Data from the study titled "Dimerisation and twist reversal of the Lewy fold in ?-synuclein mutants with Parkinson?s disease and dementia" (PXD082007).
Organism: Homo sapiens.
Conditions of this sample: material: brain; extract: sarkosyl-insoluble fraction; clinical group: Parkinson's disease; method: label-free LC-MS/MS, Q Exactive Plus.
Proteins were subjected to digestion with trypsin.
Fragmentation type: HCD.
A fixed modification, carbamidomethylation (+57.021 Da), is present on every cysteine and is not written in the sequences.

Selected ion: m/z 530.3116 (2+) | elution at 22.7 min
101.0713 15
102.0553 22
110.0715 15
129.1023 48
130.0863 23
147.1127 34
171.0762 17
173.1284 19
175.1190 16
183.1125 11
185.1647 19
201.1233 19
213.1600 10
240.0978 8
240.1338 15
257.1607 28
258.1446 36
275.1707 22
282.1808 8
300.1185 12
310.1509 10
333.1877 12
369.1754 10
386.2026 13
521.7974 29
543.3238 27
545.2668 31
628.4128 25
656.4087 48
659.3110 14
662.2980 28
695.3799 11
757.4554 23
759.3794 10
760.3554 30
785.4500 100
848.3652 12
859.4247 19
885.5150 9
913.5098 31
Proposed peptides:
1. KEQLSKAQK - 95%
Mods: none
Elemental formula: C45H82N14O15
Calculated monoisotopic mass: 1058.6084 Da
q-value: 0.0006
Organism: Homo sapiens
Precursor neutral mass: 1058.609 Da
Stretches of unproven order: K1-E2, L4-A7
Fragment annotation:
mz,ion
101.0713,imm(Q)
102.0553,imm(E)
129.1023,y1-H2O
130.0863,y1-NH3
147.1127,y1
240.1338,b2-H2O
257.1607,y2-H2O
258.1446,b2
275.1707,y2
369.1754,b3-NH3
386.2026,b3
521.7974,p-NH3++
543.3238,y5-H2O
656.4087,y6-H2O
757.4554,a7
785.4500,b7
885.5150,a8
913.5098,b8
Probable second peptide in the scan: VTVTNPDTGR, 2+, precursor 530.28. Ions: y1 175.1190, b2 201.1233, y3 333.1877, y5 545.2668, y6 659.3110, y7 760.3554, y8 859.4247